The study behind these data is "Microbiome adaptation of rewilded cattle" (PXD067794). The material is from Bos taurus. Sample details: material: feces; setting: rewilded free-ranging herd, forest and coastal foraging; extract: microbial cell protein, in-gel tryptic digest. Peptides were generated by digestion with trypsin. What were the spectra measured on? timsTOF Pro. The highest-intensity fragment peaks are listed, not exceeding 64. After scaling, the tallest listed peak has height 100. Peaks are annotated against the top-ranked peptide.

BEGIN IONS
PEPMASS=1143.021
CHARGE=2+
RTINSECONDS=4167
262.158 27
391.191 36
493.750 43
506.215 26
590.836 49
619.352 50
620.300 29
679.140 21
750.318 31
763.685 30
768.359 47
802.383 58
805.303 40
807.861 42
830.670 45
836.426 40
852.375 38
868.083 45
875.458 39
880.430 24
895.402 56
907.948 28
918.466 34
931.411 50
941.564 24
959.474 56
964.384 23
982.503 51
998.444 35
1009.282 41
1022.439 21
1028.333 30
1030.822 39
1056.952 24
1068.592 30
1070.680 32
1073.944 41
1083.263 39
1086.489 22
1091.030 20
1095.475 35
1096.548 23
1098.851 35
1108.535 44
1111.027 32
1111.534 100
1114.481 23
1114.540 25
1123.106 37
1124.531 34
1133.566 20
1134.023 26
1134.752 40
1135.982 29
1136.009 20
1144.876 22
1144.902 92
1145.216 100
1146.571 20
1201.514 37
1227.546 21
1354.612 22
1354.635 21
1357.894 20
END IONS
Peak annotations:
* 391.191 = y3+ +ESR
* 506.215 = y4+ +D
* 620.300 = y10++
* 1354.635 = y11+ +D
* 1022.439 = y17++
* 1086.489 = y18++ +Q
* 802.383 = b7+
* 931.411 = b8+ +E
* 1134.023 = parent-H2O++
Proposed peptides:
1) LQGM(ox)ENLEDVFVQM(ox)LDESR 90%
Modified residues: oxidation on M4 and oxidation on M14
Calculated mass: 2284.0351 Da
Bonds covered: 7 of 18
From protein: Complement factor B (CFB, P81187)